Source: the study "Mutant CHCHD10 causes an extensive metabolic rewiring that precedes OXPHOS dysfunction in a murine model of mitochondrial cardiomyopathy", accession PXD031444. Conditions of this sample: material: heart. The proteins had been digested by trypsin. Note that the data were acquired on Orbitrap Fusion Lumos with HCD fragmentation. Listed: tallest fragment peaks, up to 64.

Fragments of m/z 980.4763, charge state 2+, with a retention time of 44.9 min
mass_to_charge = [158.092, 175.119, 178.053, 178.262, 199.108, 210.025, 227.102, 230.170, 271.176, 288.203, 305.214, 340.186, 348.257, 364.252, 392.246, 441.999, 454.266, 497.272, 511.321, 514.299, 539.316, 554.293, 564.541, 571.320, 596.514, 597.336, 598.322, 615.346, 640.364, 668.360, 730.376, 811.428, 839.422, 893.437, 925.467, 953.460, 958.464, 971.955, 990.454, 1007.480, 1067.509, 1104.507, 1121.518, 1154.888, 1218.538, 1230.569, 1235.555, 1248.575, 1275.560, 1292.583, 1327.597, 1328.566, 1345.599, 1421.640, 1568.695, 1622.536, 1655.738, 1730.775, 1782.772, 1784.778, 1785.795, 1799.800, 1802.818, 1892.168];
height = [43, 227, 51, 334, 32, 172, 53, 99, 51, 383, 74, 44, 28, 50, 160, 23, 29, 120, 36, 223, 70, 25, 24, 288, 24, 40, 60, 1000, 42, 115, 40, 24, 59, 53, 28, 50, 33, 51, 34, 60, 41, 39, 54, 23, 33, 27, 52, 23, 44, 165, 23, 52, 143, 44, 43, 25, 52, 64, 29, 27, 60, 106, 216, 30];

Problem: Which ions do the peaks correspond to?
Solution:
y1 +R 175.119
y2 +L 288.203
y4 +PE 514.299
y5 +T 615.346
y6 +D 730.376
y7 +Y 893.437
y8 +N 1007.480
y9 +N 1121.518
y10 +N 1235.555
y11 +G 1292.583
y12 +E 1421.640
y13 +F 1568.695
b1 +[TMTpro]-S 392.246
b2 +F 539.316
b3 +E 668.360
b5 +GN 839.422
b6 +N 953.460
b7 +N 1067.509
b8 +Y 1230.569
b9 +D 1345.599
y1-NH3 158.092
y2-NH3 271.176
y4-NH3 497.272
y5-H2O 597.336
y5-NH3 598.322
y8-NH3 990.454
y9-NH3 1104.507
y10-NH3 1218.538
y11-NH3 1275.560
b9-H2O 1327.597
b9-NH3 1328.566
a1 364.252
a2 511.321
a3 640.364
a5 811.428
a6 925.467
p-NH3 2+ 971.955
int(TP) 199.108
int(PE) 227.102
int(PEL) 340.186
cleaved tag 305.214

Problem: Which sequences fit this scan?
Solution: [TMTpro]-SFEGNNNYDTPELR
Certainty: 99%

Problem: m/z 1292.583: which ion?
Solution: The peak at m/z 1292.583 is assigned to y11, which represents the last 11 residues (GNNNYDTPELR), charge 1+.

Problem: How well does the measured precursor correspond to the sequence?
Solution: Calculation gives m/z 980.4720, hence an error of +4.4 ppm.

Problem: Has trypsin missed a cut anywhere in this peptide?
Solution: No missed sites.